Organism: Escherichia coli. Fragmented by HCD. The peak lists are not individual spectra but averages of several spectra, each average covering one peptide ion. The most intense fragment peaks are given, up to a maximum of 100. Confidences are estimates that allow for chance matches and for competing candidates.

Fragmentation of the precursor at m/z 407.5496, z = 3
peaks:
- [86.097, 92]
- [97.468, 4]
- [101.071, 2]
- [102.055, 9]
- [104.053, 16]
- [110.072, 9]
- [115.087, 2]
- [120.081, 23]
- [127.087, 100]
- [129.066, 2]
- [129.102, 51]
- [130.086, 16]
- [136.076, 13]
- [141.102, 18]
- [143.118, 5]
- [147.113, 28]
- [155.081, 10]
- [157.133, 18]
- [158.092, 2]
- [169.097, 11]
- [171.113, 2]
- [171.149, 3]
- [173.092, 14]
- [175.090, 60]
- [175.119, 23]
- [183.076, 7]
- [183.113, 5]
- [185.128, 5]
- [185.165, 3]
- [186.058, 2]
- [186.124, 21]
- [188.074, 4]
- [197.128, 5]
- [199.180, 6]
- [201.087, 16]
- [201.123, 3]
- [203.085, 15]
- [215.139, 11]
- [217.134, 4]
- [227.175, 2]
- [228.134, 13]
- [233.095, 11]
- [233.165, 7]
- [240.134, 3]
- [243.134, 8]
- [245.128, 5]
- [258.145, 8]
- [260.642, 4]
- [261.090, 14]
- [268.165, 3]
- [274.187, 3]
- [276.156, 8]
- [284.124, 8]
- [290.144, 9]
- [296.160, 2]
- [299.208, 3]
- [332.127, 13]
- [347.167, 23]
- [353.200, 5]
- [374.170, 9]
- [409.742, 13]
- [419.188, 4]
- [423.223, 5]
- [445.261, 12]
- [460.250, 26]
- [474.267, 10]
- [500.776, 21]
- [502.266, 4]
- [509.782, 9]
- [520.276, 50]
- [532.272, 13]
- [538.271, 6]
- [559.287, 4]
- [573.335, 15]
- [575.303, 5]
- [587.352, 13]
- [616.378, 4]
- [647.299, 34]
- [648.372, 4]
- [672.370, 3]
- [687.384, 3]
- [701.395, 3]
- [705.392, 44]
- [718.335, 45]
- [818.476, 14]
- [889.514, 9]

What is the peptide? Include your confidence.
{"AMEAIGKPFEK": "very strong, 99%"}

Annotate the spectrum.
147.113 = y1, 276.156 = y2, 423.223 = y3, 520.276 = y4, 260.642 = y4^2, 648.372 = y5, 705.392 = y6, 353.200 = y6^2, 818.476 = y7, 409.742 = y7^2, 889.514 = y8, 445.261 = y8^2, 509.782 = y9^2, 575.303 = y10^2, 203.085 = b2, 332.127 = b3, 129.102 = y1-H2O, 130.086 = y1-NH3, 258.145 = y2-H2O, 502.266 = y4-H2O, 687.384 = y6-H2O, 500.776 = y9-H2O^2, 175.090 = a2, 143.118 = internal IG-CO, 157.133 = internal AI-CO, 171.113 = internal IG, 173.092 = internal EA-CO, 183.076 = internal EA-H2O, 185.128 = internal AI, 186.124 = internal GK, 201.087 = internal EA, 217.134 = internal PF-CO, 233.095 = internal ME-CO, 245.128 = internal PF, 261.090 = internal ME, 299.208 = internal IGK, 374.170 = internal PFE, 86.097 = imm(L/I), 102.055 = imm(E), 104.053 = imm(M), 120.081 = imm(F)

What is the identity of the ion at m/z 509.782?
Ion: y9^2. m/z: 509.782. Corresponds to the last 9 residues (EAIGKPFEK), charge 2+.